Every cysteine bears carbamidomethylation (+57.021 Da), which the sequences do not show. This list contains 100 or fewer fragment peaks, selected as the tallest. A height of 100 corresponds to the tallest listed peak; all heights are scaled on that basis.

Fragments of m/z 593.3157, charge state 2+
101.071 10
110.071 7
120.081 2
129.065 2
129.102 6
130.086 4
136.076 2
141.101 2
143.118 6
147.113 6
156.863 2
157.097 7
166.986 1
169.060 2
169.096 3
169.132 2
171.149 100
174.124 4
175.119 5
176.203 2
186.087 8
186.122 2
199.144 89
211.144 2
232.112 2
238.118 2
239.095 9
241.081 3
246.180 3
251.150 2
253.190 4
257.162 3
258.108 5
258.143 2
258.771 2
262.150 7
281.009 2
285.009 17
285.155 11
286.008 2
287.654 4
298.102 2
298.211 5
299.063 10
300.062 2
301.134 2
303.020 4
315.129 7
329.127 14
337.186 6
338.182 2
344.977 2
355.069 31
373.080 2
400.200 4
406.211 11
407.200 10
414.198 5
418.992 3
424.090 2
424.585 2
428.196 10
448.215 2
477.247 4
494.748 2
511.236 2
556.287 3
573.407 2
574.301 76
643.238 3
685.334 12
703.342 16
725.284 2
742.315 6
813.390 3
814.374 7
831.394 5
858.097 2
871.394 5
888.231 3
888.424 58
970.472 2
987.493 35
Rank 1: VVVGQEPACVK (99%)
Monoisotopic mass: 1184.6223 Da | Mass error: -4.6 ppm | Explained intensity: 73% | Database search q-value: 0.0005
Fragment matches: 147.113 (y1), 246.180 (y2), 406.211 (y3), 477.247 (y4), 574.301 (y5), 287.654 (y5++), 703.342 (y6), 831.394 (y7), 888.424 (y8), 987.493 (y9), 199.144 (b2), 298.211 (b3), 129.102 (y1-H2O), 130.086 (y1-NH3), 685.334 (y6-H2O), 813.390 (y7-H2O), 814.374 (y7-NH3), 407.200 (y7-H2O++), 871.394 (y8-NH3), 970.472 (y9-NH3), 171.149 (a2), 141.101 (internal-PA-CO), 157.097 (internal-VG), 169.096 (internal-PA), 186.087 (internal-GQ), 258.108 (internal-QE), 285.155 (internal-VGQ), 315.129 (internal-GQE), 329.127 (internal-PAC), 414.198 (internal-VGQE), 428.196 (internal-PACV), 101.071 (Imm-Q)

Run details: Peptides were produced with trypsin as the protease. Fragmentation by HCD; spectra measured on Q Exactive HF.